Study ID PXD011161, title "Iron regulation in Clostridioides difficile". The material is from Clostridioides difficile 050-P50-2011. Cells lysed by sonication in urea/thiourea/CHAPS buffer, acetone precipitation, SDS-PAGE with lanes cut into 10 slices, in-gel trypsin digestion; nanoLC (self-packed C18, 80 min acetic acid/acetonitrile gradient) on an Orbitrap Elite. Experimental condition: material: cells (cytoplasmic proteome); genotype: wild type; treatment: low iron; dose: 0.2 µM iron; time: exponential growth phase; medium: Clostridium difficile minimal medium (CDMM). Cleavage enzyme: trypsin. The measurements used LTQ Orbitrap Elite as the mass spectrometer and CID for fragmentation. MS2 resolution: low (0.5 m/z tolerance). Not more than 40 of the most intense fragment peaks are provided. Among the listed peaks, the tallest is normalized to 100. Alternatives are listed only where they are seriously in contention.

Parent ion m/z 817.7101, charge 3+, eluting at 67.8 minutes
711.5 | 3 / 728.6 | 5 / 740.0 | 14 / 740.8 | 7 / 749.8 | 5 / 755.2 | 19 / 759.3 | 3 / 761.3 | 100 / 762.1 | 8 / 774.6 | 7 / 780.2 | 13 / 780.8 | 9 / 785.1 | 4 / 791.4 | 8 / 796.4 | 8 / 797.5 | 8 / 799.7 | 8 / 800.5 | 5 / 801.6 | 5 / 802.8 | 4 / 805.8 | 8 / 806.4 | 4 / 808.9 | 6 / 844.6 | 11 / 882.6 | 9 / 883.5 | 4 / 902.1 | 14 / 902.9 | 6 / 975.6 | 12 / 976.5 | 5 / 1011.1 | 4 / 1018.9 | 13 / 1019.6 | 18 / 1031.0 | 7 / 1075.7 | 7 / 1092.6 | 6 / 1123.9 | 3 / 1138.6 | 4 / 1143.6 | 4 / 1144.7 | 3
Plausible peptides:
1. LGPM[Oxidation]SFDSDDEVFLGNSFSSKR: very likely
Formula: C106H159N27O38S
Precursor mass error: +1.0 ppm
Share of listed intensity explained: 47%
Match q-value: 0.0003
Residues whose order the peaks leave open: S8-L14, G15-N16, S17-R22
Interpreted peaks: 711.5 (y6), 761.3 (y20+++), 780.2 (y21+++), 844.6 (y15++), 882.6 (y8), 883.5 (y8 isotope), 902.1 (y16++), 975.6 (y17++), 1018.9 (y18++), 1092.6 (y19++)